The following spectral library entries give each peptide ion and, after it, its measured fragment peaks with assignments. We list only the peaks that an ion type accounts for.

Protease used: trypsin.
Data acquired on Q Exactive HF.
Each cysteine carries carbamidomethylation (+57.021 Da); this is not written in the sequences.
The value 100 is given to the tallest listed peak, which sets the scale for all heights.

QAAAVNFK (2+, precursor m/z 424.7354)
72.081 87 imm(V)
84.045 14 imm(Q-NH3)
84.081 76 imm(K-NH3)
101.071 18 a1
120.081 70 imm(F)
129.102 100 y1-H2O
130.086 25 y1-NH3
147.113 64 y1
172.108 15 a2
182.092 13 b2-H2O
183.077 13 b2-NH3
200.103 6 b2
214.118 7 AAA internal
254.113 16 b3-NH3
294.182 24 y2
324.166 15 b4-H2O
325.149 12 b4-NH3
391.196 13 y3-NH3
408.224 28 y3
415.729 63 p-H2O++
507.292 32 y4
537.277 24 b6-H2O
578.331 33 y5
649.374 24 y6
Probability correct: 99%